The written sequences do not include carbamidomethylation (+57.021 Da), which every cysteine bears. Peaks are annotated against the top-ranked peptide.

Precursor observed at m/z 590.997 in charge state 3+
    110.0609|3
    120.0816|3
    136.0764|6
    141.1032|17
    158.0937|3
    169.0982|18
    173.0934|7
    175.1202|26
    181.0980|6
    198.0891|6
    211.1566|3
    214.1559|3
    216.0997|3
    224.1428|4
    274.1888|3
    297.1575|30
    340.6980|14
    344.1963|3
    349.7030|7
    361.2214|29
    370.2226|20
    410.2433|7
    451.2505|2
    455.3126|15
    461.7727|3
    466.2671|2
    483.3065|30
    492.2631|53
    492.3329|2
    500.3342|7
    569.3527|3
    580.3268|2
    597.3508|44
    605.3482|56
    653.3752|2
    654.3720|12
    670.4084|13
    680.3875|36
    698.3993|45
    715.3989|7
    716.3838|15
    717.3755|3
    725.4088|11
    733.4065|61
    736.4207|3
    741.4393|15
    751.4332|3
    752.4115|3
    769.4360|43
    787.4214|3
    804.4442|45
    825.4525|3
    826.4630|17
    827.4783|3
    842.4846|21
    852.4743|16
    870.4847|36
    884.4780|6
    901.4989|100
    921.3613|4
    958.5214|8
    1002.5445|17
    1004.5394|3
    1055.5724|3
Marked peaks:
mz,ion
175.1202,y1 +R
274.1888,y2 +V
361.2214,y3 +S
492.2631,y4 +M
605.3482,y5 +L
733.4065,y6 +Q
804.4442,y7 +A
901.4989,y8 +P
451.2505,y8^2
1002.5445,y9 +T
370.2226,b3 +RVN
483.3065,b4 +I
597.3508,b5 +N
698.3993,b6 +T
349.7030,b6^2
769.4360,b7 +A
870.4847,b8 +T
158.0937,y1-NH3
344.1963,y3-NH3
715.3989,y6-H2O
716.3838,y6-NH3
787.4214,y7-NH3
884.4780,y8-NH3
1055.5724,y10-H2O
120.0816,b2-NH3^2
580.3268,b5-NH3
680.3875,b6-H2O
340.6980,b6-H2O^2
752.4115,b7-NH3
852.4743,b8-H2O
455.3126,a4
569.3527,a5
670.4084,a6
741.4393,a7
842.4846,a8
141.1032,int PA-CO
169.0982,int PA
173.0934,int TA
198.0891,int NT-H2O
216.0997,int NT
297.1575,int PAQ
410.2433,int PAQL
Peptide: RVNINTATPAQLMSVR
Reliability: 0.99
Lower-ranked matches: none in contention
Mods: none; Elemental formula: C74H131N25O23S; Calculated mass: 1769.9570 Da; Bond coverage: 13 of 15; Source protein: Endonuclease/exonuclease/phosphatase family domain-containing protein 1 (EEPD1, Q7L9B9); Position in protein: 136-151; Taxon: Homo sapiens; Precursor neutral mass: 1769.969 Da; Residues whose order the peaks leave open: R1-N3

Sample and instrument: The sample material stems from Homo sapiens. For these spectra the fragmentation method was HCD.